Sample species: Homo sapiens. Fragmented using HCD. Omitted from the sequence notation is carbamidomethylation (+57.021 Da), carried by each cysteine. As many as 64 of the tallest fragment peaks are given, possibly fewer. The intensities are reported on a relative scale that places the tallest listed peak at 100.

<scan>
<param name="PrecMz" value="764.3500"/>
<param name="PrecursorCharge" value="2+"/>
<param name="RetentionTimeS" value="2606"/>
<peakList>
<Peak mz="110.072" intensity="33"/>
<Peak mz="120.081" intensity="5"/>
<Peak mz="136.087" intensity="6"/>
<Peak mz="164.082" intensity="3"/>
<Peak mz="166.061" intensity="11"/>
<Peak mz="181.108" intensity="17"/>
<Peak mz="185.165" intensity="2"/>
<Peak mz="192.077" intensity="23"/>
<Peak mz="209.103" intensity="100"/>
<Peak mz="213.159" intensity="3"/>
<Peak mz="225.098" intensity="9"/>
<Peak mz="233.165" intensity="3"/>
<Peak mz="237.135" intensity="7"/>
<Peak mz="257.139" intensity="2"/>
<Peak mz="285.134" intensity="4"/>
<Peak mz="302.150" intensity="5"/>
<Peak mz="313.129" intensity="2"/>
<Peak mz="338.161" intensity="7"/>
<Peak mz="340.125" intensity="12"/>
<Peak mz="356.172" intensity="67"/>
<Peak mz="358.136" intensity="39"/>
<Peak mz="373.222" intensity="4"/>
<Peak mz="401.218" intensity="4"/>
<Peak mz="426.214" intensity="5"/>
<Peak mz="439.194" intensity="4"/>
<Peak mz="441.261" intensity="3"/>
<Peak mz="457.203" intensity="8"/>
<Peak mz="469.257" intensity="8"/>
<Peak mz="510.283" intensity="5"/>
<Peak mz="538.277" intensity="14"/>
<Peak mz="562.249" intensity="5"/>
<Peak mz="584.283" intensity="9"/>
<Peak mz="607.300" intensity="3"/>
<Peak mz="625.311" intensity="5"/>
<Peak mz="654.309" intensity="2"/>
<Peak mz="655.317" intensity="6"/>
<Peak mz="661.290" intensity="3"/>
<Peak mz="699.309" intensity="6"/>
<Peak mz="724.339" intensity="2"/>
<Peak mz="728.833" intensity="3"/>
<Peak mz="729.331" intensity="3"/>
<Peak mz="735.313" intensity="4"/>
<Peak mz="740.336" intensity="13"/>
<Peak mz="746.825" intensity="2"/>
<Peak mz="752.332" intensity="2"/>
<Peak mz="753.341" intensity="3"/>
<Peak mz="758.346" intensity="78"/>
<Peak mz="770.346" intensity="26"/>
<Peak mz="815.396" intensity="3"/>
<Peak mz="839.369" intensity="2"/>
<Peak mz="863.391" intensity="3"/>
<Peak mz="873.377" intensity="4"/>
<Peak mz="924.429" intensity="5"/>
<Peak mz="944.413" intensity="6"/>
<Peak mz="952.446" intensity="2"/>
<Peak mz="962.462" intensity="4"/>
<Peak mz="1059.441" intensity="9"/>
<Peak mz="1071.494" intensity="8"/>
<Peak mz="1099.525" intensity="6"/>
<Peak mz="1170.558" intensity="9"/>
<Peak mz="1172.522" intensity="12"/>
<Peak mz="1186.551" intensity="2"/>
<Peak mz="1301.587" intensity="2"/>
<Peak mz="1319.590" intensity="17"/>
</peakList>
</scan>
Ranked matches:
#1 AHFLDADPGFVHSD: confident
Precursor mass error: +4.2 ppm; Intensity explained: 83%; Cleavages seen: 12 of 13; Source protein: Platelet-activating factor acetylhydrolase IB subunit alpha1 (PAFAH1B3, Q15102); Residues: 169-182; Protein's organism: Homo sapiens; Neutral mass: 1526.685 Da; Residues the ladder does not order: S13-D14
Peak annotations:
110.072	H immonium
120.081	F immonium
181.108	a(2)+
209.103	b(2)+
225.098	int. HS
237.135	int. VH
257.139	int. HF-CO
285.134	int. HF
302.150	int. PGF
338.161	b(3)-H2O+
340.125	y(3)-H2O+
356.172	b(3)+
358.136	y(3)+
401.218	int. PGFV
439.194	y(4)-H2O+
441.261	a(4)+
457.203	y(4)+
469.257	b(4)+
538.277	int. PGFVH
584.283	b(5)+
625.311	int. PGFVHS
654.309	b(12)++
655.317	b(6)+
661.290	y(6)+
728.833	y(13)++
729.331	y(13)++ isotope
740.336	y(7)-H2O+
752.332	b(7)-H2O+
758.346	y(7)+
770.346	b(7)+
873.377	y(8)+
924.429	b(9)+
944.413	y(9)+
1059.441	y(10)+
1071.494	b(10)+
1170.558	b(11)+
1172.522	y(11)+
1301.587	y(12)-H2O+
1319.590	y(12)+